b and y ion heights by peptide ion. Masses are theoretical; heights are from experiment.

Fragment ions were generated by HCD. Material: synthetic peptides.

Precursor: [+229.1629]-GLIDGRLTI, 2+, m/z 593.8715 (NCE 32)
132.102 <3> (y1)
233.150 <12> (y2)
287.192 <6> (b1)
346.234 <1> (y3)
400.276 <10> (b2)
421.258 <27> (b6++)
477.800 <6> (b7++)
513.360 <10> (b3)
528.324 <14> (b8++)
559.356 <100> (y5)
628.387 <92> (b4)
674.383 <4> (y6)
685.408 <2> (b5)
787.467 <4> (y7)
900.551 <3> (y8)

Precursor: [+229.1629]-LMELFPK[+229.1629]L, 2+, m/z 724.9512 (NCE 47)
343.254 <49> (b1)
474.295 <34> (b2)
489.360 <10> (y2)
586.413 <58> (y3)
603.337 <100> (b3)
716.421 <35> (b4)
733.481 <12> (y4)
846.565 <1> (y5)
863.490 <10> (b5)
975.608 <1> (y6)
1106.648 <1> (y7)

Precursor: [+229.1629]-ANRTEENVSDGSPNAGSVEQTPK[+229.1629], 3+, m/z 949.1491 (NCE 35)
237.168 <2> (y2++)
301.207 <2> (b1)
376.276 <20> (y1)
401.224 <3> (b5++)
465.746 <5> (b6++)
473.328 <100> (y2)
522.767 <11> (b7++)
571.351 <2> (b3)
572.301 <5> (b8++)
574.376 <20> (y3)
615.817 <5> (b9++)
673.331 <53> (b10++)
678.870 <3> (y11++)
701.842 <15> (b11++)
745.358 <23> (b12++)
793.884 <2> (b13++)
801.442 <4> (b5)
831.477 <27> (y5)
850.906 <17> (b14++)
851.926 <4> (y15++)
886.424 <7> (b15++)
914.935 <10> (b16++)
958.451 <8> (b17++)
1007.985 <3> (b18++)
1017.578 <7> (y7)
1044.527 <6> (b7)
1072.506 <6> (b19++)
1074.599 <16> (y8)
1136.536 <3> (b20++)
1143.596 <5> (b8)
1145.636 <7> (y9)
1187.059 <2> (b21++)
1230.628 <4> (b9)
1259.679 <3> (y10)
1345.655 <25> (b10)
1356.732 <7> (y11)
1402.676 <5> (b11)
1489.708 <17> (b12)
1500.786 <3> (y13)
1700.804 <2> (b14)

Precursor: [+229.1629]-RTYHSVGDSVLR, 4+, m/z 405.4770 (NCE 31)
144.605 <2> (y2++)
175.119 <56> (y1)
263.152 <11> (b4+++)
288.203 <100> (y2)
292.163 <16> (b5+++)
325.185 <3> (b6+++)
325.695 <3> (b3++)
344.193 <4> (b7+++)
382.535 <13> (b8+++)
387.271 <33> (y3)
394.224 <82> (b4++)
411.546 <3> (b9+++)
411.879 <3> (y11+++)
437.740 <93> (b5++)
474.303 <66> (y4)
487.274 <14> (b6++)
515.785 <27> (b7++)
573.299 <72> (b8++)
589.330 <21> (y5)
616.815 <21> (b9++)
617.315 <11> (y11++)
646.352 <69> (y6)
650.382 <4> (b3)

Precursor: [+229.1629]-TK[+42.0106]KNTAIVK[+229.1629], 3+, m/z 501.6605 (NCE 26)
294.718 <2> (y3++)
315.213 <15> (b3++)
372.234 <16> (b4++)
376.276 <52> (y1)
422.758 <20> (b5++)
458.277 <26> (b6++)
475.344 <100> (y2)
501.323 <5> (b2)
514.819 <12> (b7++)
564.353 <2> (b8++)
588.428 <66> (y3)
629.418 <9> (b3)
659.465 <34> (y4)
743.461 <4> (b4)
760.513 <4> (y5)
874.556 <3> (y6)
915.546 <3> (b6)

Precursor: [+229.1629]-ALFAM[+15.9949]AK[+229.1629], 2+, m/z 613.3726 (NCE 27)
301.207 <100> (b1)
333.196 <3> (y4++)
376.276 <36> (y1)
406.731 <2> (y5++)
414.291 <98> (b2)
447.313 <30> (y2)
463.273 <2> (y6++)
561.360 <63> (b3)
594.348 <22> (y3)
632.397 <39> (b4)
665.385 <33> (y4)
779.432 <8> (b5)
812.454 <27> (y5)
850.469 <5> (b6)
925.538 <16> (y6)

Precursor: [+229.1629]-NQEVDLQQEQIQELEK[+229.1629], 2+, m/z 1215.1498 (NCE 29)
344.213 <17> (b1)
376.276 <52> (y1)
472.272 <13> (b2)
505.318 <31> (y2)
601.314 <31> (b3)
618.402 <32> (y3)
700.383 <44> (b4)
747.445 <23> (y4)
815.410 <100> (b5)
875.504 <38> (y5)
928.494 <44> (b6)
988.588 <24> (y6)
1056.552 <30> (b7)
1116.646 <30> (y7)
1184.611 <25> (b8)
1245.689 <23> (y8)
1313.653 <18> (b9)
1373.747 <28> (y9)
1441.712 <17> (b10)
1501.806 <24> (y10)
1554.796 <23> (b11)
1614.890 <41> (y11)
1682.855 <6> (b12)
1729.917 <22> (y12)
1811.897 <7> (b13)
1828.985 <6> (y13)
1924.981 <15> (b14)

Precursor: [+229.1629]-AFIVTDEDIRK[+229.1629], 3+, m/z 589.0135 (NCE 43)
266.692 <6> (y2++)
301.207 <69> (b1)
323.234 <75> (y3++)
376.276 <54> (y1)
380.748 <4> (y4++)
445.269 <7> (y5++)
448.276 <100> (b2)
502.782 <2> (y6++)
532.377 <3> (y2)
561.360 <62> (b3)
602.840 <2> (y8++)
645.461 <23> (y3)
660.428 <16> (b4)
760.488 <3> (y4)
761.476 <5> (b5)
876.503 <11> (b6)
889.530 <4> (y5)
1004.557 <2> (y6)
1005.545 <3> (b7)
1105.605 <7> (y7)
1120.572 <5> (b8)
1204.673 <6> (y8)

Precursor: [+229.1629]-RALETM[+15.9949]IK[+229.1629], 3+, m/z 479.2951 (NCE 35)
193.639 <10> (b1++)
229.158 <6> (b2++)
245.184 <2> (y2++)
285.700 <8> (b3++)
350.221 <41> (b4++)
376.276 <100> (y1)
386.271 <8> (b1)
400.745 <20> (b5++)
457.308 <4> (b2)
489.360 <55> (y2)
570.393 <6> (b3)
636.395 <4> (y3)
699.435 <12> (b4)
737.443 <4> (y4)
800.483 <10> (b5)
866.485 <8> (y5)

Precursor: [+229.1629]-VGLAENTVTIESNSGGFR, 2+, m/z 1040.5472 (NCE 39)
175.119 <46> (y1)
322.187 <5> (y2)
329.239 <92> (b1)
379.209 <9> (y3)
386.260 <100> (b2)
436.230 <16> (y4)
499.344 <94> (b3)
523.262 <22> (y5)
570.381 <64> (b4)
637.305 <11> (y6)
699.424 <47> (b5)
724.337 <75> (y7)
813.467 <40> (b6)
853.380 <21> (y8)
914.514 <38> (b7)
966.464 <23> (y9)
1013.583 <29> (b8)
1067.512 <38> (y10)
1114.631 <25> (b9)
1166.580 <25> (y11)
1227.715 <6> (b10)
1267.628 <19> (y12)
1356.757 <10> (b11)
1381.671 <34> (y13)
1510.713 <17> (y14)
1581.750 <19> (y15)
1694.834 <4> (y16)
1751.856 <24> (y17)
1905.976 <4> (b17)

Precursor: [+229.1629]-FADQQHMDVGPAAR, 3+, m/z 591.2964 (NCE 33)
175.119 <22> (y1)
246.156 <2> (y2)
377.239 <11> (b1)
414.246 <18> (y4)
448.276 <15> (b2)
471.267 <61> (y5)
477.235 <43> (y9++)
478.743 <69> (b6++)
544.263 <14> (b7++)
563.303 <92> (b3)
570.336 <85> (y6)
601.777 <74> (b8++)
605.293 <4> (y11++)
651.311 <10> (b9++)
662.807 <2> (y12++)
679.822 <17> (b10++)
685.363 <98> (y7)
691.361 <49> (b4)
698.325 <3> (y13++)
728.348 <2> (b11++)
763.867 <5> (b12++)
799.385 <7> (b13++)
816.403 <97> (y8)
819.420 <100> (b5)
953.462 <29> (y9)
956.479 <2> (b6)
1081.521 <2> (y10)

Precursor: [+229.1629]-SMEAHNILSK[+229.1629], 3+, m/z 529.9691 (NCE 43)
317.202 <8> (b1)
376.276 <24> (y1)
393.194 <35> (b5++)
448.243 <12> (b2)
450.216 <36> (b6++)
463.308 <58> (y2)
506.758 <1> (b7++)
576.392 <43> (y3)
577.285 <72> (b3)
648.322 <100> (b4)
689.476 <10> (y4)
785.381 <5> (b5)
803.519 <6> (y5)
899.424 <1> (b6)

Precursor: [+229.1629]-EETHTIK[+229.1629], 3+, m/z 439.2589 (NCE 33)
359.213 <9> (b1)
363.685 <42> (b4++)
364.237 <10> (y4++)
376.276 <100> (y1)
414.208 <34> (b5++)
488.255 <42> (b2)
489.360 <87> (y2)
589.303 <77> (b3)
590.407 <94> (y3)
726.362 <10> (b4)

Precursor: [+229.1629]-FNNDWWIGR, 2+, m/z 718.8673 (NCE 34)
175.119 <27> (y1)
232.140 <8> (y2)
345.224 <7> (y3)
377.239 <13> (b1)
491.282 <5> (b2)
531.304 <8> (y4)
717.383 <100> (y5)
720.351 <93> (b4)
906.431 <31> (b5)
946.453 <4> (y7)
1060.496 <13> (y8)
1092.510 <17> (b6)
1205.594 <8> (b7)
1262.616 <8> (b8)